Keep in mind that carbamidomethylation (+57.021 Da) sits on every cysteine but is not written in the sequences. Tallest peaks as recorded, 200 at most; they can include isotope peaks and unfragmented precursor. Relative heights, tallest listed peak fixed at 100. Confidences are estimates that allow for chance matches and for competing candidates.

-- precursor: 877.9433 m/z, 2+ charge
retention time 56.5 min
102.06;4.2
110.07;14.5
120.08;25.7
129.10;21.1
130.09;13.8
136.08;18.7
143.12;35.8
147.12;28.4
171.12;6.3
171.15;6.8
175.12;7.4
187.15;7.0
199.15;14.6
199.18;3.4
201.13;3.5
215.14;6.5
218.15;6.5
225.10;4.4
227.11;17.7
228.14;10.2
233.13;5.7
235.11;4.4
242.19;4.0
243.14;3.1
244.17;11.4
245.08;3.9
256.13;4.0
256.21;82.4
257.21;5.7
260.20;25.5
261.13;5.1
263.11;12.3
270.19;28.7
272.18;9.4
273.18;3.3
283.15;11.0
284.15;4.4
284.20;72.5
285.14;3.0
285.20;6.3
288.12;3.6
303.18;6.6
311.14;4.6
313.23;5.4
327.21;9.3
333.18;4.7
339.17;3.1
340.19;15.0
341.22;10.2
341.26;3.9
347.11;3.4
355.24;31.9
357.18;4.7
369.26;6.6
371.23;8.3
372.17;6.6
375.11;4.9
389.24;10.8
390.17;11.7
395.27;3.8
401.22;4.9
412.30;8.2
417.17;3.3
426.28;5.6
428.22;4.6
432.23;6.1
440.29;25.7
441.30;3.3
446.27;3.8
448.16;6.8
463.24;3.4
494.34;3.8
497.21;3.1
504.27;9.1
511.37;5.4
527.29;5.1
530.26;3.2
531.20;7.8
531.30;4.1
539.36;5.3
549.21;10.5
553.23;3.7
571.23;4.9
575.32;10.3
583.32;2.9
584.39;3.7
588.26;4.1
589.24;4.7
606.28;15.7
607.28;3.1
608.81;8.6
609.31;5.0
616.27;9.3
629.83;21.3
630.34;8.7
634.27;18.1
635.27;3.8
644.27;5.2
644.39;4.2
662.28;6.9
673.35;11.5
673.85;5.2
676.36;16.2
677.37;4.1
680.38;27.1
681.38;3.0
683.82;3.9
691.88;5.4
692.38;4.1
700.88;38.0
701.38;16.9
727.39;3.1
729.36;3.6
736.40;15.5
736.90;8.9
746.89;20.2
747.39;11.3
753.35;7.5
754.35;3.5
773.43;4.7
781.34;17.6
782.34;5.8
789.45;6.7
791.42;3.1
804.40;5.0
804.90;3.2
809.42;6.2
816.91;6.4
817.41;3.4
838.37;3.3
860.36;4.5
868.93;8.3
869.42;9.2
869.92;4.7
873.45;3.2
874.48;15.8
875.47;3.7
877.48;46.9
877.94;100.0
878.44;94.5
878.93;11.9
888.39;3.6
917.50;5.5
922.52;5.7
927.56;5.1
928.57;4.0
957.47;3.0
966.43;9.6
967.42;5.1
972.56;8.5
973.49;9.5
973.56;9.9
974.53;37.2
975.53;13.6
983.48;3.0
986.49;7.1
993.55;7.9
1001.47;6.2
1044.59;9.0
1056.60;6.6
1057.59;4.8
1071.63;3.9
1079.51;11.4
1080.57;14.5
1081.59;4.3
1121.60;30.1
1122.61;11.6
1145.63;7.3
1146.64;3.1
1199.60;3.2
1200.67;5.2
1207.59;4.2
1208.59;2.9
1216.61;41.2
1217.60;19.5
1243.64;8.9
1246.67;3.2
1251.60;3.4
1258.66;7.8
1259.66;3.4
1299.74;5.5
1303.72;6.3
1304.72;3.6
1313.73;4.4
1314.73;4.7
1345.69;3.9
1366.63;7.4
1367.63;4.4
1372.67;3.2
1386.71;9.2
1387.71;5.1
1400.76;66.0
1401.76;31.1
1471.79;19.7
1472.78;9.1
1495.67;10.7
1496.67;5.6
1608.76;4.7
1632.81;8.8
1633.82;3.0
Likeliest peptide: FDFSHFGQITADELK
Probability: 90%
PTMs: none
Molecular formula: C81H115N19O25
Error: +23.3 ppm
Cleavages seen: 14 of 14
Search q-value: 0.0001
From protein: Alanine--tRNA ligase (alaS, A0A1D2KAI1)
Neutral mass: 1753.872 Da
Order not shown by the fragments: none
Interpreted peaks: 147.12 -> y1 | 260.20 -> y2 | 389.24 -> y3 | 504.27 -> y4 | 575.32 -> y5 | 676.36 -> y6 | 789.45 -> y7 | 917.50 -> y8 | 974.53 -> y9 | 1121.60 -> y10 | 1258.66 -> y11 | 629.83 -> y11++ | 1345.69 -> y12 | 673.35 -> y12++ | 746.89 -> y13++ | 804.40 -> y14++ | 263.11 -> b2 | 497.21 -> b4 | 634.27 -> b5 | 781.34 -> b6 | 838.37 -> b7 | 966.43 -> b8 | 1079.51 -> b9 | 1251.60 -> b11 | 1366.63 -> b12 | 683.82 -> b12++ | 1495.67 -> b13 | 1608.76 -> b14 | 129.10 -> y1-H2O | 130.09 -> y1-NH3 | 242.19 -> y2-H2O | 371.23 -> y3-H2O | 616.27 -> b5-H2O | 235.11 -> a2 | 606.28 -> a5 | 753.35 -> a6 | 868.93 -> parent-H2O++ | 877.94 -> parent++ | 288.12 -> internal-TAD | 372.17 -> internal-FSH | 417.17 -> internal-TADE | 102.06 -> imm(E) | 110.07 -> imm(H) | 120.08 -> imm(F) | 607.28 -> a5 iso1 | 630.34 -> y11++ iso1 | 673.85 -> y12++ iso1 | 677.37 -> y6 iso1 | 747.39 -> y13++ iso1 | 754.35 -> a6 iso1 | 782.34 -> b6 iso1 | 804.90 -> y14++ iso1 | 878.44 -> parent++ iso1 | 878.93 -> parent++ iso2 | 967.42 -> b8 iso1 | 975.53 -> y9 iso1 | 1122.61 -> y10 iso1 | 1259.66 -> y11 iso1 | 1367.63 -> b12 iso1 | 1496.67 -> b13 iso1
Further peaks fit a co-eluting peptide: VVAVGLPSDSMDLNIPK [z=2] - 199.15 -> b2 | 244.17 -> y2 | 270.19 -> b3 | 369.26 -> b4 | 426.28 -> b5 | 1216.61 -> y11 | 1386.71 -> y13

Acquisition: The sample: material: bacterial cells; medium: meat simulation medium; time: exponential growth phase. Proteins were subjected to digestion with trypsin. Which instrument and fragmentation? Q Exactive HF-X and HCD.